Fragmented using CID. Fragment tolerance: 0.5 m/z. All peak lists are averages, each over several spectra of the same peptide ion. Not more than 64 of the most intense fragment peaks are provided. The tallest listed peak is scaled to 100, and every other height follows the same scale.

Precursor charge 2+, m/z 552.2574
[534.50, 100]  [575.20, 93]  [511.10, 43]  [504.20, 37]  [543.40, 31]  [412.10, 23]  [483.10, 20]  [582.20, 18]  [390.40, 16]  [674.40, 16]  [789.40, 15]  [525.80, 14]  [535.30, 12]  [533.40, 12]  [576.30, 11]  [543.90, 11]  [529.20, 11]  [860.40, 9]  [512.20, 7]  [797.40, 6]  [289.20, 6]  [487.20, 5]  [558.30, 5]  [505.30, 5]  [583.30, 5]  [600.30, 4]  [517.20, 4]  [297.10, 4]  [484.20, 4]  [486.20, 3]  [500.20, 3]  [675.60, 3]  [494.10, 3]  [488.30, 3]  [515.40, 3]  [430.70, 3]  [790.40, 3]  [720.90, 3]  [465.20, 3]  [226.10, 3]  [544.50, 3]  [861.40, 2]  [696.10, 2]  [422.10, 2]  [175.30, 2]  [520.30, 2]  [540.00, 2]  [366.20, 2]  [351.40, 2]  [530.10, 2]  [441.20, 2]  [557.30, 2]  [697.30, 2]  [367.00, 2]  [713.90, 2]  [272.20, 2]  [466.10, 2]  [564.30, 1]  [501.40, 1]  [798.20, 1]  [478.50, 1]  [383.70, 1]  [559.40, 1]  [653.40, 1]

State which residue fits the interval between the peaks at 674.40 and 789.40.
The gap is 115.00, which matches aspartate (D), residue mass 115.03.

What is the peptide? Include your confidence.
ENADVANTNR
Probability: 99%
Competing matches: none

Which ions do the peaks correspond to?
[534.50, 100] [n/a]  [575.20, 93] [y5]  [511.10, 43] [n/a]  [504.20, 37] [y4]  [543.40, 31] [parent-H2O++]  [412.10, 23] [b4-H2O]  [483.10, 20] [n/a]  [582.20, 18] [b6-H2O]  [390.40, 16] [y3]  [674.40, 16] [y6]  [789.40, 15] [y7]  [525.80, 14] [n/a]  [535.30, 12] [n/a]  [533.40, 12] [n/a]  [576.30, 11] [y5 isotope]  [543.90, 11] [n/a]  [529.20, 11] [b5]  [860.40, 9] [y8]  [512.20, 7] [n/a]  [797.40, 6] [b8-H2O]  [289.20, 6] [y2]  [487.20, 5] [y4-NH3]  [558.30, 5] [y5-NH3]  [505.30, 5] [y4 isotope]  [583.30, 5] [n/a]  [600.30, 4] [b6]  [517.20, 4] [n/a]  [297.10, 4] [b3-H2O]  [484.20, 4] [n/a]  [486.20, 3] [y4-H2O]  [500.20, 3] [n/a]  [675.60, 3] [y6 isotope]  [494.10, 3] [n/a]  [488.30, 3] [n/a]  [515.40, 3] [n/a]  [430.70, 3] [y8++]  [790.40, 3] [y7 isotope]  [720.90, 3] [n/a]  [465.20, 3] [n/a]  [226.10, 3] [b2-H2O]  [544.50, 3] [n/a]  [861.40, 2] [y8 isotope]  [696.10, 2] [n/a]  [422.10, 2] [n/a]  [175.30, 2] [n/a]  [520.30, 2] [n/a]  [540.00, 2] [n/a]  [366.20, 2] [n/a]  [351.40, 2] [n/a]  [530.10, 2] [b5 isotope]  [441.20, 2] [n/a]  [557.30, 2] [n/a]  [697.30, 2] [n/a]  [367.00, 2] [n/a]  [713.90, 2] [n/a]  [272.20, 2] [n/a]  [466.10, 2] [n/a]  [564.30, 1] [n/a]  [501.40, 1] [n/a]  [798.20, 1] [n/a]  [478.50, 1] [n/a]  [383.70, 1] [n/a]  [559.40, 1] [y5-NH3 isotope]  [653.40, 1] [n/a]

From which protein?
Flavohemoprotein (SPAC869.02c, Q9URY5), residues 9 to 18.

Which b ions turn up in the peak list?
b5 and b6.

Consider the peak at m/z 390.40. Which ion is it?
mz=390.40; ion=y3; description=the last 3 residues (TNR), charge 1+